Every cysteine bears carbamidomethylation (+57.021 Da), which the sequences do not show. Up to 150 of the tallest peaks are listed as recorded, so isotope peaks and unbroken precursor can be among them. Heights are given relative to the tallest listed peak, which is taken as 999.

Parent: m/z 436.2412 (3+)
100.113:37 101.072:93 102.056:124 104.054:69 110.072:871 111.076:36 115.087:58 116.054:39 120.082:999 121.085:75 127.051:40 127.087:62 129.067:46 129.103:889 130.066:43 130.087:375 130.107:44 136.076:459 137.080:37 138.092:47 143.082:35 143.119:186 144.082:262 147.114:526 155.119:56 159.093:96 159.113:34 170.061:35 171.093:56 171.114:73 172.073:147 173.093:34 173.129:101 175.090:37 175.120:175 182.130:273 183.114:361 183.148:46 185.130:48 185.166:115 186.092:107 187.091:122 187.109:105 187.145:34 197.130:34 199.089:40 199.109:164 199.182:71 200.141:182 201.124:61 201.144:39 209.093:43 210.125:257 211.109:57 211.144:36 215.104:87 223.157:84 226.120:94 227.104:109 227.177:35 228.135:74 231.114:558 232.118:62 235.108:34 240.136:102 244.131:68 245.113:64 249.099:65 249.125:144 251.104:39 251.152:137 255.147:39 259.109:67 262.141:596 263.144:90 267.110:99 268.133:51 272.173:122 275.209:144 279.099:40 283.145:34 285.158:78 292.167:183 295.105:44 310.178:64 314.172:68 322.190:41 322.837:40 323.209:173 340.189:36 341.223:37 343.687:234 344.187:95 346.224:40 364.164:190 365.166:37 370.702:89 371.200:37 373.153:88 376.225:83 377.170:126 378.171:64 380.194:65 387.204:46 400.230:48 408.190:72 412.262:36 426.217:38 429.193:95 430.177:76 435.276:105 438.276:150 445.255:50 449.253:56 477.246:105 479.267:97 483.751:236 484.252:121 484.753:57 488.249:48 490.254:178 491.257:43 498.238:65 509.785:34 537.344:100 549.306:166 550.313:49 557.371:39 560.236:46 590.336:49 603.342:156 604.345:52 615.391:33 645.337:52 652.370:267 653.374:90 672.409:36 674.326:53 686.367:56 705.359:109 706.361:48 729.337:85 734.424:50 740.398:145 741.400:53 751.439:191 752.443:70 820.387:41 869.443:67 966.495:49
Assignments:
  101.072 a1
  102.056 immonium E
  110.072 immonium H
  111.076 immonium H 13C
  129.103 y1-H2O
  130.087 y1-NH3
  130.107 y1-H2O 13C
  147.114 y1
  200.141 a2
  201.144 a2 13C
  210.125 b2-H2O
  211.109 b2-NH3
  228.135 b2
  244.131 y2-H2O
  245.113 y2-NH3
  262.141 y2
  263.144 y2 13C
  322.837 y8 3+
  323.209 b3-H2O
  340.189 internal IPE
  341.223 b3
  343.687 b6-H2O 2+
  344.187 b6-H2O 2+ 13C
  364.164 internal PEH
  365.166 internal PEH 13C
  370.702 y6 2+
  377.170 y3
  378.171 y3 13C
  380.194 internal EHL
  400.230 b7-H2O 2+
  426.217 y7-H2O 2+
  438.276 b4
  477.246 internal IPEH
  479.267 internal HLLD
  483.751 y8 2+
  484.252 y8 2+ 13C
  484.753 y8 2+ 13C2
  490.254 y4
  491.257 y4 13C
  549.306 b5-H2O
  550.313 b5-H2O 13C
  590.336 internal PEHLL
  603.342 y5
  604.345 y5 13C
  686.367 b6-H2O
  705.359 internal PEHLLD
  706.361 internal PEHLLD 13C
  740.398 y6
  741.400 y6 13C
  869.443 y7
  966.495 y8
Leading candidate: QVIPEHLLDDK
Assignment confidence: confident, 99%
Mods: none
Formula: C58H95N15O19
Calculated monoisotopic mass: 1305.6929 Da
Precursor mass error: +6.8 ppm
Explained intensity: 44%
Bond coverage: 9 of 10
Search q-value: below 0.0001
Taxon: Candida albicans

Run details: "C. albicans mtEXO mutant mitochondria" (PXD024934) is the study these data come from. The sample originates from Candida albicans. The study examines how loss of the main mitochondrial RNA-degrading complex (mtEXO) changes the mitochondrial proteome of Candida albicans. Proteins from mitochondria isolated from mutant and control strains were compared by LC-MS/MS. Sample details: material: isolated mitochondria; extract: FASP trypsin digest. Digestion: trypsin. The fragmentation method was HCD, and the measurements were made on LTQ Orbitrap Elite.